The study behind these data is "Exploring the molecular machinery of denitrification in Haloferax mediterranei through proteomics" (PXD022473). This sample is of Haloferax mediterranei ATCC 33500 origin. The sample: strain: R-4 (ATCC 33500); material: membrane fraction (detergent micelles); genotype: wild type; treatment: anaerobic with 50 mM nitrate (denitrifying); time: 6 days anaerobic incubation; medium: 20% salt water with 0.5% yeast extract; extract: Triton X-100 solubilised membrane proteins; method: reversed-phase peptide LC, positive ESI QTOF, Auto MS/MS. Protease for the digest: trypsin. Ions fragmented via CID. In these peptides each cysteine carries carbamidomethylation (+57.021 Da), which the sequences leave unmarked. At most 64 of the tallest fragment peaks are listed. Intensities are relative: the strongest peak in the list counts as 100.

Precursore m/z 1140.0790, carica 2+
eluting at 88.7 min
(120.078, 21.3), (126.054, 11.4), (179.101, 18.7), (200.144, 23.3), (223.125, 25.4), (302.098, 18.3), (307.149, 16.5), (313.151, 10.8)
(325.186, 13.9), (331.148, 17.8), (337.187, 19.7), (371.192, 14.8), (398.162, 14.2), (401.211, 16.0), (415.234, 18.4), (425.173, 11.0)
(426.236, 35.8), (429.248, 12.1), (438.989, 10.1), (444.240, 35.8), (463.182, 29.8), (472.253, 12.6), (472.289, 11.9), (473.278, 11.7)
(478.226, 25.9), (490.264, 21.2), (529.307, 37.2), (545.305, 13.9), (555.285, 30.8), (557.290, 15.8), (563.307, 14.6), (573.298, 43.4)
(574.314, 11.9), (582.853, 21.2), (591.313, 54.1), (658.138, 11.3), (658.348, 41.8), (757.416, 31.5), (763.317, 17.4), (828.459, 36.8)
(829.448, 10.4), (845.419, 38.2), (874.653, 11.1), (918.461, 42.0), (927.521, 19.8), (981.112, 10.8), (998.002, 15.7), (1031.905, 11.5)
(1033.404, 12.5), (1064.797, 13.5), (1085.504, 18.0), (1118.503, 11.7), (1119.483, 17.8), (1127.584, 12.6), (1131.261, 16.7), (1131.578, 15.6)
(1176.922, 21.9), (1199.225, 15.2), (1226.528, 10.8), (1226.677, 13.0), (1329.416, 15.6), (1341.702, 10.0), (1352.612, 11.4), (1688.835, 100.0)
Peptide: LATSAFPSYDVAEVAVEGPISR (99%)
Modifications: none
Formula: C102H159N25O34
Precursor mass error: -2.1 ppm
Explained intensity: 46%
Protein: Signal peptide peptidase SppA (sppA, I3R2W6)
Protein's organism: Haloferax mediterranei
Order not shown by the fragments: L1-A5, P7-Y9, A12-E13, P19-R22
Fragment ions:
y4: 472.29
y5: 529.31
y6: 658.35
y7: 757.42
y8: 828.46
y9: 927.52
y11: 1127.58
y12: 1226.68
y13: 1341.70
y16: 1688.84
y17++: 918.46
b5: 444.24
b6: 591.31
b13: 1352.61
b5-H2O: 426.24
b6-H2O: 573.30
p-NH3++: 1131.58
int AEVA: 371.19
int PSYD: 463.18
immonium F: 120.08